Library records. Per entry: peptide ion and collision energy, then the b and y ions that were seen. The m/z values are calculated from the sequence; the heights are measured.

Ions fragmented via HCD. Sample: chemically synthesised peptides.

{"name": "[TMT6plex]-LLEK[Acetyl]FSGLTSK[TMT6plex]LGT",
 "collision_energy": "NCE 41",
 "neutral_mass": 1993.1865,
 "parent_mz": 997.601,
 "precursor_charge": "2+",
 "Mz": [343.254, 456.338, 585.381, 647.429, 734.461, 755.486, 835.509, 853.019, 902.555, 948.593, 989.587, 1005.614, 1046.608, 1092.646, 1159.692, 1239.715, 1260.740, 1347.772, 1409.820, 1538.863],
 "int": [100, 50, 41, 9, 10, 26, 9, 4, 9, 4, 6, 5, 7, 7, 5, 4, 2, 1, 2, 1],
 "assignment": ["b1", "b2", "b3", "y4", "y5", "b4", "y6", "b11 2+", "b5", "y7", "b6", "y8", "b7", "y9", "b8", "y10", "b9", "b10", "y11", "y12"]}

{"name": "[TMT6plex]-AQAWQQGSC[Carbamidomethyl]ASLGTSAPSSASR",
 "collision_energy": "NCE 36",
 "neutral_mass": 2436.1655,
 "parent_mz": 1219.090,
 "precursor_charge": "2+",
 "Mz": [175.119, 301.207, 420.220, 429.266, 500.303, 604.305, 675.342, 686.382, 762.374, 814.441, 863.422, 920.443, 942.500, 999.521, 1033.527, 1086.553, 1120.559, 1191.596, 1246.584, 1317.621, 1351.627, 1404.653, 1438.659, 1495.681, 1623.739, 1751.798, 1937.877],
 "int": [28, 50, 10, 100, 96, 76, 33, 83, 27, 69, 25, 53, 43, 25, 19, 20, 40, 29, 24, 19, 29, 26, 21, 92, 52, 40, 15],
 "assignment": ["y1", "b1", "y4", "b2", "b3", "y6", "y7", "b4", "y8", "b5", "y9", "y10", "b6", "b7", "y11", "b8", "y12", "y13", "b9", "b10", "y14", "b11", "y15", "y16", "y17", "y18", "y19"]}

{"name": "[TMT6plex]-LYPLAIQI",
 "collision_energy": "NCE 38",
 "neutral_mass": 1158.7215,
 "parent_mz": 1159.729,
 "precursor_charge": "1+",
 "Mz": [260.160, 343.254, 506.318, 603.370, 654.419, 716.454, 787.492, 900.576],
 "int": [3, 100, 83, 12, 1, 31, 28, 5],
 "assignment": ["y2", "b1", "b2", "b3", "y6", "b4", "b5", "b6"]}

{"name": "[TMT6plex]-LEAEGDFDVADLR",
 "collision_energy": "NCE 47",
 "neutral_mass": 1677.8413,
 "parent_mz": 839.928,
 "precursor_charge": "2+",
 "Mz": [175.119, 288.203, 343.254, 403.230, 472.297, 474.267, 543.334, 573.336, 672.377, 729.398, 835.431, 844.425, 991.493, 1007.479, 1106.520],
 "int": [52, 100, 18, 3, 27, 2, 11, 12, 8, 4, 4, 18, 1, 1, 9],
 "assignment": ["y1", "y2", "b1", "y3", "b2", "y4", "b3", "y5", "b4", "b5", "y7", "b6", "b7", "y9", "b8"]}

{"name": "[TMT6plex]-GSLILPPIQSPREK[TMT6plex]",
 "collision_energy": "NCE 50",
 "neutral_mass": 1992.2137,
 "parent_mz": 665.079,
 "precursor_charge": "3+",
 "Mz": [287.192, 374.224, 376.276, 379.740, 487.308, 505.318, 592.353, 600.392, 640.880, 713.476, 758.472, 845.504, 973.563, 1086.647, 1183.700, 1280.752, 1393.836],
 "int": [14, 63, 15, 2, 100, 9, 4, 66, 3, 24, 6, 3, 2, 2, 6, 10, 1],
 "assignment": ["b1", "b2", "y1", "y4 2+", "b3", "y2", "y8 2+", "b4", "y9 2+", "b5", "y4", "y5", "y6", "y7", "y8", "y9", "y10"]}

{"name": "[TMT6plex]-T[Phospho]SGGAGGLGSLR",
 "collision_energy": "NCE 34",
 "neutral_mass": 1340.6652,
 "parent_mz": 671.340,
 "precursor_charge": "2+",
 "Mz": [175.119, 288.203, 375.235, 411.184, 432.257, 498.216, 545.341, 555.238, 602.362, 612.259, 659.383, 683.296, 730.421, 740.318, 787.442, 797.339, 844.464, 910.423, 931.496, 967.445, 1054.477],
 "int": [82, 12, 7, 54, 19, 6, 8, 7, 13, 9, 34, 11, 13, 4, 19, 15, 41, 10, 100, 4, 3],
 "assignment": ["y1", "y2", "y3", "b1", "y4", "b2", "y5", "b3", "y6", "b4", "y7", "b5", "y8", "b6", "y9", "b7", "y10", "b8", "y11", "b9", "b10"]}